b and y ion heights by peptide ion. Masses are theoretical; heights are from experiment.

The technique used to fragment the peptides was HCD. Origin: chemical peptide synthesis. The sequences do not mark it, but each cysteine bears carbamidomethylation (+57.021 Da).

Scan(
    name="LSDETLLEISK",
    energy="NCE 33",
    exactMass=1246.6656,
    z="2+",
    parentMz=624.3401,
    mz=np.array([147.113,201.123,234.145,316.150,347.229,445.193,476.271,546.241,589.356,659.325,702.440,772.409,803.487,901.451,932.530,1047.557,1134.589]),
    y=np.array([155,439,416,173,367,51,463,117,521,96,424,19,685,57,336,819,1000]),
    ann=["y1","b2","y2","b3","y3","b4","y4","b5","y5","b6","y6","b7","y7","b8","y8","y9","y10"]
)

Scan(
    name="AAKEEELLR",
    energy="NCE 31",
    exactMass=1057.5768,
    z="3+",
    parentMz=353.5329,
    mz=np.array([143.081,144.605,175.119,201.147,271.176,288.203,329.656,394.711,400.219,401.287,458.759,494.277,529.262,530.330,658.304,659.372,771.388,788.415]),
    y=np.array([509,5,1000,37,67,647,54,13,85,432,328,297,87,155,126,166,60,406]),
    ann=["b2","y2++","y1","y3++","b3","y2","b6++","y6++","b4","y3","y7++","y8++","b5","y4","b6","y5","b7","y6"]
)

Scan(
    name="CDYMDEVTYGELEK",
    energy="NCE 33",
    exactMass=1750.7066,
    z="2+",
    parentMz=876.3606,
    mz=np.array([147.113,276.065,276.155,389.239,439.128,518.282,575.304,685.196,738.367,839.415,938.483,1067.526,1182.552,1313.593,1476.656]),
    y=np.array([113,1000,102,174,730,56,306,42,225,373,198,195,368,222,98]),
    ann=["y1","b2","y2","y3","b3","y4","y5","b5","y6","y7","y8","y9","y10","y11","y12"]
)